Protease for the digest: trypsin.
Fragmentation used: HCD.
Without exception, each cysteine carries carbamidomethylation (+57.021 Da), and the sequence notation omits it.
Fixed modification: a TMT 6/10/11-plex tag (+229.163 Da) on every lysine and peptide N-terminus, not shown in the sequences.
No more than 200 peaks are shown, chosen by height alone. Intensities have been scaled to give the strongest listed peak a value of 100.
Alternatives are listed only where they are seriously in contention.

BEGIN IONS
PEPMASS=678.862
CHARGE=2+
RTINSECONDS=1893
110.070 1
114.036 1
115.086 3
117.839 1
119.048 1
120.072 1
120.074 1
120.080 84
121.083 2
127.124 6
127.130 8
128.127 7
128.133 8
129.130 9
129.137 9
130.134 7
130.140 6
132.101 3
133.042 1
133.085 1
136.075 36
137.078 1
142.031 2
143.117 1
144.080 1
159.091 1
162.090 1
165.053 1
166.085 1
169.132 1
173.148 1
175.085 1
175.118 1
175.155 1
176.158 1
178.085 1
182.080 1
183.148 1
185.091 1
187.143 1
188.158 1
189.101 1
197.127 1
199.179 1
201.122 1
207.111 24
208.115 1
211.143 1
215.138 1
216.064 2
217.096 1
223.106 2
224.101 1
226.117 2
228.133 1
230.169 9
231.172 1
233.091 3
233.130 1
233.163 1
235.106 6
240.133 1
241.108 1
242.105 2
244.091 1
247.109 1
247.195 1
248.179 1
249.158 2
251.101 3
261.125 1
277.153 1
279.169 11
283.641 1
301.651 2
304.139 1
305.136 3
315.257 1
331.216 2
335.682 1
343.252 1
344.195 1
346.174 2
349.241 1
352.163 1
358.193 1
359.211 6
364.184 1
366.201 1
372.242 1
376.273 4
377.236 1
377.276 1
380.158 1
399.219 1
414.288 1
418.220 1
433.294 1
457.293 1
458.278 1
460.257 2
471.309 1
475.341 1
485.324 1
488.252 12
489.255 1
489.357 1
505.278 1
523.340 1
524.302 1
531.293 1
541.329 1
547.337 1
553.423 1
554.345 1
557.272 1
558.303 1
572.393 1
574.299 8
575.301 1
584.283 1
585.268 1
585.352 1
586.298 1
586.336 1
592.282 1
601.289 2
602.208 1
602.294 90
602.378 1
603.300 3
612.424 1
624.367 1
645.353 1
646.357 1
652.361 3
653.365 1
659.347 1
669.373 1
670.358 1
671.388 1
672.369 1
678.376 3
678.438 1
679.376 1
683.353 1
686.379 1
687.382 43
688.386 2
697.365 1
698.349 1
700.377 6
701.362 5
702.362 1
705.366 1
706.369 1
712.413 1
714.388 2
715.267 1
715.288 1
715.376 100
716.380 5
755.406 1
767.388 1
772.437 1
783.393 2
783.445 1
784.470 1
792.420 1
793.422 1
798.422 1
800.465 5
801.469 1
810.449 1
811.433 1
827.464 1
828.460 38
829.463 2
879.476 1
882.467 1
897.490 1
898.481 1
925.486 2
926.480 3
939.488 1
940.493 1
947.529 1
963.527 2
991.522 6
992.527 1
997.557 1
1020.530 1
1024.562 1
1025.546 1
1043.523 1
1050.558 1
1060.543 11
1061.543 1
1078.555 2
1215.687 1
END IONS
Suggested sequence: EENIIYSFL
ID confidence: 99%
Mods: only the fixed ones; Molecular formula: C61[13C]4H98N11[15N]O19; Monoisotopic mass: 1355.7176 Da; Intensity explained: 83%; Cleavages seen: 8 of 8; Observed mass: 1355.709 Da; Cleavage: one end was not made by the enzyme
Fragment annotation: 132.101 = y1 +L, 279.169 = y2 +F, 366.201 = y3 +S, 359.211 = b1 +E, 488.252 = b2 +E, 602.294 = b3 +N, 715.376 = b4 +I, 828.460 = b5 +I, 991.522 = b6 +Y, 1078.555 = b7 +S, 584.283 = b3-H2O, 585.268 = b3-NH3, 697.365 = b4-H2O, 698.349 = b4-NH3, 810.449 = b5-H2O, 811.433 = b5-NH3, 1060.543 = b7-H2O, 331.216 = a1, 460.257 = a2, 574.299 = a3, 687.382 = a4, 800.465 = a5, 963.527 = a6, 1050.558 = a7, 207.111 = SF-CO internal, 217.096 = SF-H2O internal, 223.106 = YS-CO internal, 228.133 = NI internal, 233.091 = YS-H2O internal, 235.106 = SF internal, 244.091 = EN internal, 249.158 = IY-CO internal, 251.101 = YS internal, 277.153 = IY internal, 346.174 = IYS-H2O internal, 364.184 = IYS internal, 120.080 = immonium F, 136.075 = immonium Y, 230.169 = cleaved tag, 127.124 = tag reporter, 127.130 = tag reporter, 128.127 = tag reporter, 128.133 = tag reporter, 129.130 = tag reporter, 129.137 = tag reporter, 130.134 = tag reporter, 130.140 = tag reporter, 121.083 = immonium F 13C, 137.078 = immonium Y 13C, 208.115 = SF-CO internal 13C, 231.172 = cleaved tag 13C, 489.255 = b2 13C, 575.301 = a3 13C, 603.300 = b3 13C, 688.386 = a4 13C, 716.380 = b4 13C, 801.469 = a5 13C, 829.463 = b5 13C, 992.527 = b6 13C, 1061.543 = b7-H2O 13C